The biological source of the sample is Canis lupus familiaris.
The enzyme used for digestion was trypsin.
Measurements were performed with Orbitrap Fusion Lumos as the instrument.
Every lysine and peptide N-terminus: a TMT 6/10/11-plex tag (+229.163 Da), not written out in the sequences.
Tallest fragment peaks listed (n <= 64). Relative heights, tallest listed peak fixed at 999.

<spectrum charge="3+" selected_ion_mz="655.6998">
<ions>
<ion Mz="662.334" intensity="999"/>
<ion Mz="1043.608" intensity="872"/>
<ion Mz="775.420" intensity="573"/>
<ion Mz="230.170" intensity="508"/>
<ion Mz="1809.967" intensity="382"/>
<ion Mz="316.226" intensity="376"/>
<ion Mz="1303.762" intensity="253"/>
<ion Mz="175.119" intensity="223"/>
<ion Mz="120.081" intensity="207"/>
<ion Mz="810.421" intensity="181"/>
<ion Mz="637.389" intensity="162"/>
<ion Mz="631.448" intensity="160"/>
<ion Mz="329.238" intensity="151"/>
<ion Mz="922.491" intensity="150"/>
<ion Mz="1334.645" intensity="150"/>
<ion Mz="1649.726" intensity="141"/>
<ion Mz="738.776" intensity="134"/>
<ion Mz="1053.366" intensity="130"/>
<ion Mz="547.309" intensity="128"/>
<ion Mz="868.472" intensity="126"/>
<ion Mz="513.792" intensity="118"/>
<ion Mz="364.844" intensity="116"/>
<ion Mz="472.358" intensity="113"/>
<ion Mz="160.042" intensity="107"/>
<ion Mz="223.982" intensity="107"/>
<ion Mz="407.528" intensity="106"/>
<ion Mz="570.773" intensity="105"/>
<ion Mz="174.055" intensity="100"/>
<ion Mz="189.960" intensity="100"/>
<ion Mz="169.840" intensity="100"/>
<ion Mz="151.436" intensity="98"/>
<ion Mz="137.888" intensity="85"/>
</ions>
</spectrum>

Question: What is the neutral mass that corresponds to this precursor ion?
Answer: 1964.078 Da. Working: subtract the proton mass 1.00728 from the m/z, then multiply by 3.

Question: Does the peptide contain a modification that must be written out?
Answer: Yes. On the peptide: dioxidation on W2.

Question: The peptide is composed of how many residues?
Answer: Residues: 12.

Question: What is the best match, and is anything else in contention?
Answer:
- VW[+31.9898]DLFPEADKVR	0.90

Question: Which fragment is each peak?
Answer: 120.081 imm(F) | 175.119 y1 | 230.170 cleaved tag | 316.226 y3++ | 329.238 b1 | 513.792 y7-NH3++ | 547.309 b2 | 631.448 y3 | 662.334 b3 | 775.420 b4 | 810.421 y11-NH3++ | 922.491 b5 | 1043.608 y7 | 1303.762 y9 | 1334.645 b9